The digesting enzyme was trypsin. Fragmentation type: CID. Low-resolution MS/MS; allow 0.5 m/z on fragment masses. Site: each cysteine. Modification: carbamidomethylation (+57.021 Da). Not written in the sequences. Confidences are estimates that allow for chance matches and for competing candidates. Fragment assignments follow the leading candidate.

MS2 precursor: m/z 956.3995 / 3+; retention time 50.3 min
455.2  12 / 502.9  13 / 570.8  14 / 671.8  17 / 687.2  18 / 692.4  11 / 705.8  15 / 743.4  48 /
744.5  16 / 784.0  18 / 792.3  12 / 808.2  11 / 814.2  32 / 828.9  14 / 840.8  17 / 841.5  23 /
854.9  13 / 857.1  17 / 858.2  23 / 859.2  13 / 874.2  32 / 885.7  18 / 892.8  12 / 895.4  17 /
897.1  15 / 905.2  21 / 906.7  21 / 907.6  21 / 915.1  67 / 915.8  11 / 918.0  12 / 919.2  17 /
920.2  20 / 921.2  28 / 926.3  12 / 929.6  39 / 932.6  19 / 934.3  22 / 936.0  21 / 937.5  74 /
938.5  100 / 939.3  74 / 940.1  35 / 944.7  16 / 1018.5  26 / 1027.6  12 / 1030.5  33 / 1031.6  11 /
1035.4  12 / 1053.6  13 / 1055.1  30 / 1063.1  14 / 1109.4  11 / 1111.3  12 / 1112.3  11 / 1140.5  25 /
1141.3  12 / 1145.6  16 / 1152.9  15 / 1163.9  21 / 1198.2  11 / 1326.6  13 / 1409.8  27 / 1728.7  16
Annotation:
* 455.2 = y5+
* 570.8 = y14++
* 743.4 = y9+
* 744.5 = y9+ isotope
* 808.2 = b8+
* 814.2 = y10+
* 828.9 = b16++
* 1018.5 = b21-H2O++ or b10-H2O+
* 1027.6 = b21++
* 1030.5 = y23++
* 1063.1 = b22++
* 1140.5 = y14+
* 1141.3 = y14+ isotope
* 1163.9 = b25++
* 1198.2 = b26-H2O++
* 1326.6 = y16+
Ranked matches:
- MYQGAGAEMPGGM(ox)DEDAPASAAGGSSGPGPK	medium
- MYQGAGAEM(ox)PGGMDEDAPASAAGGSSGPGPK	very low
Precursor neutral mass: 2866.177 Da